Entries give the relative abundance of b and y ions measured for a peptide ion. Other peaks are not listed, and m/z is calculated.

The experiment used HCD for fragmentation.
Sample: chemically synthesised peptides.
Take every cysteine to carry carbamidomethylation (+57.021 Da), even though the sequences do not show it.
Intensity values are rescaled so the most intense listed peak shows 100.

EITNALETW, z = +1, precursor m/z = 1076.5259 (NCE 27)
  mz:205.0972 ab:10 y1
  mz:306.1448 ab:83 y2
  mz:344.1816 ab:17 b3
  mz:435.1874 ab:13 y3
  mz:458.2245 ab:10 b4
  mz:529.2617 ab:57 b5
  mz:642.3457 ab:100 b6
  mz:771.3883 ab:60 b7
  mz:872.4360 ab:73 b8

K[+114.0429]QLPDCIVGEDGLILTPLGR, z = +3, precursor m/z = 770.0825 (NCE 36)
  mz:175.1190 ab:16 y1
  mz:221.6423 ab:4 y4++
  mz:232.1404 ab:6 y2
  mz:272.1661 ab:2 y5++
  mz:345.2245 ab:2 y3
  mz:371.2037 ab:13 b2
  mz:428.7027 ab:3 b6++
  mz:442.2773 ab:58 y4
  mz:484.2878 ab:43 b3
  mz:543.3250 ab:57 y5
  mz:656.4090 ab:100 y6
  mz:696.3675 ab:7 b5
  mz:769.4930 ab:66 y7
  mz:856.3982 ab:26 b6
  mz:882.5771 ab:7 y8
  mz:939.5986 ab:23 y9
  mz:969.4822 ab:21 b7
  mz:1054.6255 ab:12 y10
  mz:1068.5507 ab:6 b8
  mz:1125.5721 ab:3 b9
  mz:1183.6681 ab:4 y11
  mz:1240.6896 ab:18 y12
  mz:1339.7579 ab:4 y13

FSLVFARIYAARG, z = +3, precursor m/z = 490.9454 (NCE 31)
  mz:235.1077 ab:15 b2
  mz:348.1918 ab:2 b3
  mz:374.2146 ab:3 y4
  mz:403.7352 ab:1 y7++
  mz:439.2538 ab:9 y8++
  mz:512.7880 ab:56 y9++
  mz:537.2780 ab:4 y5
  mz:562.3222 ab:71 y10++
  mz:618.8642 ab:95 y11++
  mz:650.3621 ab:4 y6
  mz:662.3802 ab:100 y12++

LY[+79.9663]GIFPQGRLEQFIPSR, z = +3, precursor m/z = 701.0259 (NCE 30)
  mz:175.1190 ab:1 y1
  mz:357.1210 ab:25 b2
  mz:359.2037 ab:6 y3
  mz:414.1425 ab:26 b3
  mz:472.2878 ab:2 y4
  mz:527.2265 ab:24 b4
  mz:601.8356 ab:6 y10++
  mz:619.3562 ab:2 y5
  mz:665.8649 ab:4 y11++
  mz:674.2949 ab:9 b5
  mz:714.3913 ab:100 y12++
  mz:747.4148 ab:3 y6
  mz:787.9255 ab:60 y13++
  mz:844.4676 ab:5 y14++
  mz:872.9783 ab:41 y15++
  mz:876.4574 ab:1 y7
  mz:994.4931 ab:12 y16++

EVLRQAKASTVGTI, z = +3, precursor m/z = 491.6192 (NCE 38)
  mz:132.1019 ab:100 y1
  mz:229.1183 ab:16 b2
  mz:233.1496 ab:27 y2
  mz:290.1711 ab:2 y3
  mz:413.2507 ab:2 b7++
  mz:424.2478 ab:2 y9++
  mz:448.7693 ab:10 b8++
  mz:488.2771 ab:2 y10++
  mz:490.2871 ab:4 y5
  mz:492.2853 ab:8 b9++
  mz:498.3035 ab:15 b4
  mz:542.8091 ab:5 b10++
  mz:566.3276 ab:2 y11++
  mz:592.3433 ab:2 b11++
  mz:620.8541 ab:1 b12++
  mz:626.3621 ab:12 b5
  mz:697.3992 ab:39 b6
  mz:825.4941 ab:15 b7
  mz:896.5312 ab:8 b8
  mz:983.5632 ab:5 b9
  mz:1084.6110 ab:1 b10

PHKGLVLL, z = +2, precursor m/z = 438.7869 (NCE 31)
  mz:132.1019 ab:64 y1
  mz:235.1190 ab:71 b2
  mz:245.1860 ab:64 y2
  mz:267.1634 ab:13 b5++
  mz:316.6976 ab:30 b6++
  mz:363.2139 ab:25 b3
  mz:373.2396 ab:21 b7++
  mz:390.2605 ab:6 y7++
  mz:420.2354 ab:13 b4
  mz:533.3195 ab:46 b5
  mz:632.3879 ab:100 b6
  mz:642.4549 ab:13 y6
  mz:745.4719 ab:34 b7
  mz:779.5138 ab:18 y7

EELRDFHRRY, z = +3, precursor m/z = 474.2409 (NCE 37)
  mz:182.0812 ab:4 y1
  mz:247.6453 ab:2 y3++
  mz:259.0925 ab:8 b2
  mz:316.1748 ab:7 y4++
  mz:338.1823 ab:8 y2
  mz:389.7090 ab:100 y5++
  mz:447.2225 ab:18 y6++
  mz:494.2834 ab:1 y3
  mz:528.2776 ab:9 b4
  mz:542.2701 ab:6 b8++
  mz:643.3046 ab:51 b5
  mz:790.3730 ab:3 b6
  mz:893.4377 ab:1 y6
  mz:927.4319 ab:1 b7

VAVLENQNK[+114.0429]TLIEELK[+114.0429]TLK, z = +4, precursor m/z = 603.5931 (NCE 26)
  mz:147.1128 ab:18 y1
  mz:171.1128 ab:76 b2
  mz:260.1969 ab:6 y2
  mz:270.1812 ab:27 b3
  mz:302.1949 ab:3 y4++
  mz:358.7369 ab:5 y5++
  mz:361.2445 ab:17 y3
  mz:383.2653 ab:6 b4
  mz:487.7795 ab:8 y7++
  mz:512.3079 ab:5 b5
  mz:544.3215 ab:15 y8++
  mz:555.7988 ab:3 b9++
  mz:600.8635 ab:8 y9++
  mz:606.3226 ab:6 b10++
  mz:634.0215 ab:4 y14+++
  mz:651.3874 ab:8 y10++
  mz:662.8646 ab:10 b11++
  mz:677.0356 ab:17 y15+++
  mz:714.7303 ab:57 y16+++
  mz:716.4665 ab:23 y5
  mz:747.7532 ab:100 y17+++
  mz:754.4094 ab:7 b7
  mz:771.4322 ab:50 y18+++
  mz:772.4564 ab:12 y11++
  mz:783.9279 ab:8 b13++
  mz:829.4778 ab:12 y12++
  mz:845.5091 ab:41 y6
  mz:848.4492 ab:13 b14++
  mz:893.5071 ab:5 y13++
  mz:950.5286 ab:16 y14++
  mz:974.5517 ab:47 y7
  mz:1015.0499 ab:27 y15++
  mz:1071.5919 ab:13 y16++
  mz:1087.6357 ab:18 y8
  mz:1200.7198 ab:5 y9